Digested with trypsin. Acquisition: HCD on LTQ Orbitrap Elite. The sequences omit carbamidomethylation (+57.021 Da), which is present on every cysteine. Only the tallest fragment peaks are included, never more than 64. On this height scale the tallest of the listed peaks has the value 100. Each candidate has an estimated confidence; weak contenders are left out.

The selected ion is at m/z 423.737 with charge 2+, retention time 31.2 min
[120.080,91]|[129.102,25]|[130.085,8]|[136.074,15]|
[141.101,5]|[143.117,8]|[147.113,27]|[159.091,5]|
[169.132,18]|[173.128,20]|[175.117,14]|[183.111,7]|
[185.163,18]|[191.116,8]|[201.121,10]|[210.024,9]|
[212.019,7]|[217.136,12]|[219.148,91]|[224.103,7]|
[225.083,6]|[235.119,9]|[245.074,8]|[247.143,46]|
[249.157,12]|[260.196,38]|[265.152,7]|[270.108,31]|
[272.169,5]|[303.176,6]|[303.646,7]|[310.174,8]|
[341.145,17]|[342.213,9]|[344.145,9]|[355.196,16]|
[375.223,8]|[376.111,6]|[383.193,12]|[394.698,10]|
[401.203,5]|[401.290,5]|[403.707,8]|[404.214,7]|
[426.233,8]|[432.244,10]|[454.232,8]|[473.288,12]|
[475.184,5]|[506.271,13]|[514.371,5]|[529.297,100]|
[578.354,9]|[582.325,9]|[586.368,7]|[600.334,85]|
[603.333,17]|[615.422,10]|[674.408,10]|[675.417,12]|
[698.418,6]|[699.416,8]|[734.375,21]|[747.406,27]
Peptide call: VFAPGDLK
Assignment confidence: 99%
Modifications: none
Molecular formula: C40H63N9O11
Monoisotopic mass: 845.4647 Da
Matched intensity: 58%
Bonds covered: 7 of 7
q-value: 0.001
Order taken from the database: none
Annotated peaks: 147.11 (y1), 260.20 (y2), 375.22 (y3), 432.24 (y4), 529.30 (y5), 265.15 (y5++), 600.33 (y6), 747.41 (y7), 247.14 (b2), 129.10 (y1-H2O), 130.09 (y1-NH3), 582.33 (y6-H2O), 219.15 (a2), 270.11 (internal PGD), 341.15 (internal APGD), 383.19 (internal PGDL), 120.08 (immonium F)